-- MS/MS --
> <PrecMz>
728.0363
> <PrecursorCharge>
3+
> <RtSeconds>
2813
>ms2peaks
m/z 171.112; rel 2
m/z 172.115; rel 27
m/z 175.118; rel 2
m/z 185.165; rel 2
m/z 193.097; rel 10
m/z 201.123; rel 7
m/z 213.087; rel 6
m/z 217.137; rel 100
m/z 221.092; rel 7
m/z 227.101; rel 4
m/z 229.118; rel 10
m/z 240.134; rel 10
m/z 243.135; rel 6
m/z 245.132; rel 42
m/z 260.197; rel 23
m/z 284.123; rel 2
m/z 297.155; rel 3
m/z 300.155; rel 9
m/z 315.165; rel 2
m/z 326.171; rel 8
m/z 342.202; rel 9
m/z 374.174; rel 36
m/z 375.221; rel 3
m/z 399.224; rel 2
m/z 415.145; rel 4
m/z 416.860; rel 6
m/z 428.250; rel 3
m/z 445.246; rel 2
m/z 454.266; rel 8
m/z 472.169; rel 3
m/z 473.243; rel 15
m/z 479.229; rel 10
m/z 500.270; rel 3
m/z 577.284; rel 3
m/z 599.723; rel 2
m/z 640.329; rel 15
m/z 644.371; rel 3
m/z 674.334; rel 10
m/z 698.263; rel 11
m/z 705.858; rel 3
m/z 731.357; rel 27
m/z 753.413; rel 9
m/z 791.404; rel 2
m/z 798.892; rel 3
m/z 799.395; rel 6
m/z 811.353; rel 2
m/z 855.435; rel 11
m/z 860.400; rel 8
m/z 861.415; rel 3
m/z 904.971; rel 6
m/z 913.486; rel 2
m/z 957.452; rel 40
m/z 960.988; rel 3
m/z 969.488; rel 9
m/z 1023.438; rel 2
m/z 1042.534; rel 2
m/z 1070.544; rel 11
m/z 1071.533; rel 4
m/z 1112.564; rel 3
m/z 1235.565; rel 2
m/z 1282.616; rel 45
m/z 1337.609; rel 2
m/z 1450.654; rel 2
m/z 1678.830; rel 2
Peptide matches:
- MIEVLGEKPDLPEGPSDDLK - toss-up, 50%
- MIEVLGEKPDLPEGPSDDIK - toss-up, 50%
These differ only by I and L, which have the same mass.
Marked peaks for the first candidate:
ion	m/z
a2	217.137
y12	1282.616
b2	245.132
y9	957.452
b3	374.174
y7	731.357
y2	260.197
b4	473.243
y16 2+	855.435
y10	1070.544
y6	674.334
y9 2+	479.229
internal EV	229.118
y18 2+	969.488
internal IEV	342.202
internal LGE	300.155
y8	860.400
internal KPDL	454.266
internal PDL	326.171
internal EV-CO	201.123
y15 2+ isotope	799.395
internal PD	213.087
y17 2+	904.971
internal IE	243.135
internal PSDD	415.145
internal PE	227.101
internal LGEK	428.250
y15 2+	798.892
y5	577.284
y3	375.221
internal GEK-H2O	297.155
b10	1112.564
y13 2+	705.858
a4	445.246
internal LG	171.112
internal GEK	315.165
internal EVLG	399.224
internal PEG	284.123

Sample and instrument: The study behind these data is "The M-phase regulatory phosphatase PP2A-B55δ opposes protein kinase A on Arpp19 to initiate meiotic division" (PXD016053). The specimen is from Xenopus laevis. Peptides were produced with trypsin as the protease. Mass spectrometer used: Q Exactive Plus.